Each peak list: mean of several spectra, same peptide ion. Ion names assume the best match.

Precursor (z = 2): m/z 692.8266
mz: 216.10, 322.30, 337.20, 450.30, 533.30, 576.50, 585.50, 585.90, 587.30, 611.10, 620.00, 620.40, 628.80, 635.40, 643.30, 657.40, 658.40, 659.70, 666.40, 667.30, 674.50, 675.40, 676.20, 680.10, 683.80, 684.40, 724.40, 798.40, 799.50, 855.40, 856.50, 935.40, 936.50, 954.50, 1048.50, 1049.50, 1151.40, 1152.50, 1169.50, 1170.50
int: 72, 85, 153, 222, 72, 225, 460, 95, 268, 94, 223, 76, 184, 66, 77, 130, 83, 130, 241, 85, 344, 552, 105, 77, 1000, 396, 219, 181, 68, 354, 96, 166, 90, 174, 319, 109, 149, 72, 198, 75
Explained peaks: 337.20 (y3 +CSK), 450.30 (y4 +I), 587.30 (y5 +H), 724.40 (y6 +H), 855.40 (y7 +M), 954.50 (y8 +V), 1169.50 (y10 +SQ), 585.50 (y10++), 798.40 (b7), 935.40 (b8 +H), 1048.50 (b9 +I), 620.00 (b11++ +CS), 643.30 (b6-H2O), 576.50 (b10++ or y10-H2O++), 683.80 (p-H2O++), 799.50 (b7 13C), 856.50 (y7 13C), 1049.50 (b9 13C), 1170.50 (y10 13C)
Suggested sequence: SQSQVMHHICSK
Conf.: 0.99
PTMs: none; Theoretical neutral mass: 1383.6387 Da; Explained intensity: 59%; Source protein: Afamin (Afm, P36953); Protein positions: 280-291; Taxon: Rattus norvegicus; Order not shown by the fragments: S1-Q2, S3-Q4, C10-S11

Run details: The sample was taken from Rattus norvegicus. The data were collected using CID fragmentation. MS2 resolution: low (0.5 m/z tolerance).